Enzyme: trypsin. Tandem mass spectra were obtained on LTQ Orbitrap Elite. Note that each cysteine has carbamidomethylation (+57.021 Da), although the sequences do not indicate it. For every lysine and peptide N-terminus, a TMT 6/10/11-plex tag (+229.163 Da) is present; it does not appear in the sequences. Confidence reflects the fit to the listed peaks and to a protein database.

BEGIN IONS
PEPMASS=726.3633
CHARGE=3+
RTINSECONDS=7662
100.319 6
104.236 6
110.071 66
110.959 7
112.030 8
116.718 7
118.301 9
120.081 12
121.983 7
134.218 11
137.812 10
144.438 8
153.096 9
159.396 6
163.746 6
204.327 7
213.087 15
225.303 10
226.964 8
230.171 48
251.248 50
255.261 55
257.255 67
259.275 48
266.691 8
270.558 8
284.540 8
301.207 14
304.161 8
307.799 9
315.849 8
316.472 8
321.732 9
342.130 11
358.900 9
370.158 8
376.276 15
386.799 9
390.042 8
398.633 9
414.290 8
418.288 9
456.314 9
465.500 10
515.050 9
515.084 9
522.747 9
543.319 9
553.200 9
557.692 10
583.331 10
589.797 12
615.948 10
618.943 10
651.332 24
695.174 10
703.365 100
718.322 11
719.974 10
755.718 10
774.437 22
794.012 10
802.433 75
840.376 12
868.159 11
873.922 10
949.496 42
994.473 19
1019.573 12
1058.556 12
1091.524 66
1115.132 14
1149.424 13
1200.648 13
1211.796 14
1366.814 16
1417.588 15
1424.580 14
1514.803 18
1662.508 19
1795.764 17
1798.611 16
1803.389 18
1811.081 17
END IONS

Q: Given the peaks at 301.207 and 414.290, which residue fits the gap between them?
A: The residue matching the gap of 113.083 is leucine or isoleucine (L/I), residue mass 113.084.

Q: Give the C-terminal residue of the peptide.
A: It is lysine (K).

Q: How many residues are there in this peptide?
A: It contains 14 residues.

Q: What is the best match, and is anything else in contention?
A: ALCEVFHPDEVCDK (confidence 99%)

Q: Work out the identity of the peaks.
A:
110.071: Imm-H
120.081: Imm-F
230.171: cleaved tag
301.207: b1
342.130: int PDE
376.276: y1
414.290: b2
651.332: y3
703.365: b4
774.437: a5
802.433: b5
949.496: b6
994.473: y6
1091.524: y7

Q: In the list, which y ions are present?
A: y1, y3, y6 and y7.